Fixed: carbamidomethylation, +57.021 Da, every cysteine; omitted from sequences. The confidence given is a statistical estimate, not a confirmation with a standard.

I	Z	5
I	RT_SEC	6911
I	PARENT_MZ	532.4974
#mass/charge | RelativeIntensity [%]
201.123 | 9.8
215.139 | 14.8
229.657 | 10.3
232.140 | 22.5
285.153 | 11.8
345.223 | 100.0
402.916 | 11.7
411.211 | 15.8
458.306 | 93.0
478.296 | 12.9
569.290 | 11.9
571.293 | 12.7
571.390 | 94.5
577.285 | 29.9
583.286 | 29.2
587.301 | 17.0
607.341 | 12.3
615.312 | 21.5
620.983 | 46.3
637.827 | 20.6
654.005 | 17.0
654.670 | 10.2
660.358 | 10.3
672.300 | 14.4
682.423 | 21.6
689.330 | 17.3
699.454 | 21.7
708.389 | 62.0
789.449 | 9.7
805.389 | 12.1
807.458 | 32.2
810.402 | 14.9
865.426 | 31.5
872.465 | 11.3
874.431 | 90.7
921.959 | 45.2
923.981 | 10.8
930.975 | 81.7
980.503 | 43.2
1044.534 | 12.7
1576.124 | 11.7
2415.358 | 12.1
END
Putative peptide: ELSKEPHVATSPRDEALVQLLLGR (good)
Bond coverage: 9 of 23
From protein: Aminopeptidase NAALADL1 (Naaladl1, Q7M758)
Stretches of unproven order: E1-E5, P6-H7, V8-A16, G23-R24
Fragment annotation: 232.14 y2 | 345.22 y3 | 458.31 y4 | 229.66 y4 2+ | 571.39 y5 | 699.45 y6 | 587.30 b5 | 411.21 b7 2+ | 874.43 b16 2+ | 583.29 b16 3+ | 930.98 b17 2+ | 620.98 b17 3+ | 980.50 b18 2+ | 654.01 b18 3+ | 1044.53 b19 2+ | 682.42 y6-NH3 | 569.29 b5-H2O | 865.43 b16-H2O 2+ | 921.96 b17-H2O 2+ | 215.14 a2 | 201.12 int. LS

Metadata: The sample: strain: C57BL/6J; material: feces; treatment: 20% casein protein diet. Protein digestion was performed with trypsin. Tandem mass spectra were obtained on Q Exactive HF by means of HCD fragmentation.